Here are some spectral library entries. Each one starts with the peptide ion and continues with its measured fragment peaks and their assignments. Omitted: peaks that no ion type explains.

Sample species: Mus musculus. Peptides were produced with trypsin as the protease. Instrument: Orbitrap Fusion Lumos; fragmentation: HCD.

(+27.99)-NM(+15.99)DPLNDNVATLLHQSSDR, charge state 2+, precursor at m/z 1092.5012
{175.119, 231} [y1], {183.150, 156} [int. PL-CO], {211.142, 106} [int. PL], {266.123, 60} [int. HQ], {290.080, 195} [b2], {325.187, 233} [int. PLN]
{377.176, 89} [y3], {387.095, 333} [b3-H2O], {388.081, 168} [b3-NH3], {405.107, 266} [b3], {438.161, 70} [b4-CH4SO], {440.213, 311} [int. DPLN]
{464.210, 304} [y4], {484.148, 52} [b4-H2O], {502.160, 276} [b4], {574.256, 76} [y5-H2O], {575.242, 76} [y5-NH3], {592.267, 405} [y5]
{597.237, 80} [b5-H2O], {615.252, 68} [b5], {712.292, 58} [y6-NH3], {729.326, 912} [y6], {785.384, 61} [y14^2], {842.412, 631} [y7]
{881.942, 174} [y16-NH3^2], {890.449, 239} [y16^2], {955.496, 344} [y8], {993.429, 63} [b9-CH4SO], {1038.525, 70} [y9-H2O], {1056.539, 529} [y9]
{1057.438, 146} [b9], {1109.563, 82} [y10-H2O], {1110.552, 84} [y10-NH3], {1127.580, 999} [y10], {1226.643, 280} [y11], {1340.688, 399} [y12]
{1455.720, 330} [y13], {1552.742, 107} [y14-NH3], {1569.754, 373} [y14], {1682.856, 78} [y15], {1779.884, 158} [y16]
Estimated confidence: 0.85

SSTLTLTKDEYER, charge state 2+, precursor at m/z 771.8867
{136.076, 66} [immonium Y], {175.072, 45} [b2], {175.119, 211} [y1], {187.144, 174} [int. TL-CO], {197.129, 41} [int. TL-H2O], {215.139, 139} [int. TL]
{230.149, 38} [int. TK], {258.108, 541} [b3-H2O], {276.119, 129} [b3], {371.192, 138} [b4-H2O], {389.202, 44} [b4], {467.225, 125} [y3]
{470.723, 56} [y7^2], {472.240, 131} [b5-H2O], {490.250, 73} [b5], {527.263, 58} [y8^2], {568.783, 47} [y9-H2O^2], {577.787, 147} [y9^2]
{585.324, 39} [b6-H2O], {596.267, 346} [y4], {634.329, 97} [y10^2], {675.847, 63} [y11-H2O^2], {684.852, 90} [y11^2], {711.294, 329} [y5]
{728.367, 41} [y12^2], {762.880, 107} [p-H2O^2], {839.389, 421} [y6], {922.423, 55} [y7-H2O], {923.416, 60} [y7-NH3], {940.437, 999} [y7]
{1035.510, 40} [y8-H2O], {1036.495, 53} [y8-NH3], {1053.521, 712} [y8], {1136.557, 82} [y9-H2O], {1154.569, 942} [y9], {1267.651, 194} [y10]
{1368.695, 67} [y11]
Estimated confidence: 0.99